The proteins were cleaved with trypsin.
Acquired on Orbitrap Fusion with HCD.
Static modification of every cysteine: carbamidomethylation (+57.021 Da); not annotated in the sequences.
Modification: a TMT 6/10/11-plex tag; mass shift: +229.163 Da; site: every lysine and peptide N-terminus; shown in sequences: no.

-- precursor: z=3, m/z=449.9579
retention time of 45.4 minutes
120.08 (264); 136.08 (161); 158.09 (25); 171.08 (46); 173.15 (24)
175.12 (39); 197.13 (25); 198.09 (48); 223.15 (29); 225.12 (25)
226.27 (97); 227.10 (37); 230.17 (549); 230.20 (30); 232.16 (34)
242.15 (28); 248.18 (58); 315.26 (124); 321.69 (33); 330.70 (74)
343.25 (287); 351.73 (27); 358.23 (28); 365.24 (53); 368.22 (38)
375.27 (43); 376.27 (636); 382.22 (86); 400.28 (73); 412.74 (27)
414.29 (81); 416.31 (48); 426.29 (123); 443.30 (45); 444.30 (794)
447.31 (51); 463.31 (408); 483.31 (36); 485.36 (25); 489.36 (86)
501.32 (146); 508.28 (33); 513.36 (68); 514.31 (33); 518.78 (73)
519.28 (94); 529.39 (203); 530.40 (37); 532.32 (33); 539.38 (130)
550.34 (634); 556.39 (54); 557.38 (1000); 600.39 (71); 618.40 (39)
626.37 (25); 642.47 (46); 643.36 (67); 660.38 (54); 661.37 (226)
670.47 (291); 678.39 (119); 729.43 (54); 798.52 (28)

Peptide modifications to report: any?
The answer is no.

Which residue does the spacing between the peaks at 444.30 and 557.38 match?
Here the gap is 113.08, a match for leucine or isoleucine (L/I) with its residue mass of 113.08.

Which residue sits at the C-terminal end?
K = lysine.

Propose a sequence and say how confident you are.
ITLLQSSK
Match confidence: 99%

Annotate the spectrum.
y2-H2O²⁺ 223.15
intact tag 230.17
y2²⁺ 232.16
internal LQ 242.15
a1 315.26
y4-H2O²⁺ 330.70
b1 343.25
y1 376.27
a2 416.31
b2-H2O 426.29
b2 444.30
y2 463.31
a3 529.39
b3-H2O 539.38
y3 550.34
b3 557.38
a4 642.47
y4-H2O 660.38
y4-NH3 661.37
b4 670.47
y4 678.39
b5 798.52

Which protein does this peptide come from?
CBP80/20-dependent translation initiation factor (CTIF, O43310), residues 340 to 347.

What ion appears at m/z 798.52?
m/z 798.52 = b5; the first 5 residues (ITLLQ), charge 1+.

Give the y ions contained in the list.
y1, y2, y3 and y4.